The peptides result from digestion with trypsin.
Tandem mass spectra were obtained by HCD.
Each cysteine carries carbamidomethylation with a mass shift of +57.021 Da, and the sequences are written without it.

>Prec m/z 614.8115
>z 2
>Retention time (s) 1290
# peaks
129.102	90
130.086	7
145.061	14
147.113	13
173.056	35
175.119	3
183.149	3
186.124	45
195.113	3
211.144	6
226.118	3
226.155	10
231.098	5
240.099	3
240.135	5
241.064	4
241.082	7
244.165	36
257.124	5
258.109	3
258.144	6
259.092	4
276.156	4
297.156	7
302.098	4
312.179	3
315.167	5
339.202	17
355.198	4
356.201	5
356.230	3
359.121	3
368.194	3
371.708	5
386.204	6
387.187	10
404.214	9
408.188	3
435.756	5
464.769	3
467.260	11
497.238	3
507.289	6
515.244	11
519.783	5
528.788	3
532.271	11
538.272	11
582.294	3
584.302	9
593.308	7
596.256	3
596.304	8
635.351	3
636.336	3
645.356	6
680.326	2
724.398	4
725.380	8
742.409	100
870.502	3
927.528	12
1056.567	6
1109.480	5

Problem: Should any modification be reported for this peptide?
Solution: Yes. Modification list: carbamylation on the N-terminus.

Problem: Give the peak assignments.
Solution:
147.113: y1 +K
276.156: y2 +E
404.214: y3 +Q
532.271: y4 +Q
645.356: y5 +L
742.409: y6 +P
371.708: y6++
870.502: y7 +K
435.756: y7++
927.528: y8 +G
1056.567: y9 +E
528.788: y9++
173.056: b1 +[+43.0058]-E
302.098: b2 +E
359.121: b3 +G
129.102: y1-H2O
130.086: y1-NH3
258.144: y2-H2O
386.204: y3-H2O
387.187: y3-NH3
515.244: y4-NH3
724.398: y6-H2O
725.380: y6-NH3
519.783: y9-H2O++
680.326: b6-NH3
145.061: a1
183.149: int(PL-CO)
186.124: int(GK)
211.144: int(PL)
226.155: int(KP)
240.099: int(QE-H2O)
257.124: int(QQ)
258.109: int(QE)
297.156: int(EGK-H2O)
315.167: int(EGK)
339.202: int(PLQ)
467.260: int(PLQQ)
596.304: int(PLQQE)

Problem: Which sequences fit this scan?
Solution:
1. [+43.0058]-EEGKPLQQEK, probability 0.99

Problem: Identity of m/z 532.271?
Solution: The ion y4 gives the peak at m/z 532.271; it corresponds to the last 4 residues (QQEK), charge 1+.